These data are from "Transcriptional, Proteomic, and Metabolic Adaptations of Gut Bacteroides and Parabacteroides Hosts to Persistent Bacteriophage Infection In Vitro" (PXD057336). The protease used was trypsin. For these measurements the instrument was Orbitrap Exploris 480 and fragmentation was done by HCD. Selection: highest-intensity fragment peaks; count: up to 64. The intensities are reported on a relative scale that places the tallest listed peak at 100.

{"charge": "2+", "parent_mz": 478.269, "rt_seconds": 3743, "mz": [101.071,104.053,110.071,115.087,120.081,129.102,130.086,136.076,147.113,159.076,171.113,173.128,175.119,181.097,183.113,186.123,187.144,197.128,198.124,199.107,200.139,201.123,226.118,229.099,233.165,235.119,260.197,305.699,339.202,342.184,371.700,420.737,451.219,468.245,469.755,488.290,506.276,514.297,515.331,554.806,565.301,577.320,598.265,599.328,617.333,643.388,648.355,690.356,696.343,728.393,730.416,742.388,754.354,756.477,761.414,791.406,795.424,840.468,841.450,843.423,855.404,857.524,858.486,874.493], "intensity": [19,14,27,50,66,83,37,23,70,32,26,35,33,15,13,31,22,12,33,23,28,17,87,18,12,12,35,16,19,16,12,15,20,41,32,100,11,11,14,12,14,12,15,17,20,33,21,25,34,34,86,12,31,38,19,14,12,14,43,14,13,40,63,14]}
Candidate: PQLEPMLK, probability 99%
Molecular formula: C43H74N10O12S
Intensity explained: 47%
Backbone bonds with an ion: 6 of 7
Precursor neutral mass: 954.523 Da
Specificity: one end was not made by the enzyme
Ion assignments:
y1 +K	147.113
y2 +L	260.197
y4 +PM	488.290
y5 +E	617.333
y6 +L	730.416
b2 +PQ	226.118
b3 +L	339.202
b4 +E	468.245
b5 +P	565.301
b6 +M	696.343
y1-H2O	129.102
y1-NH3	130.086
y7-H2O	840.468
y7-NH3	841.450
y7-H2O++	420.737
b4-NH3	451.219
b7-H2O	791.406
a2	198.124
prec-NH3++	469.755
internal-PM	229.099
internal-PML	342.184
Q immonium	101.071
M immonium	104.053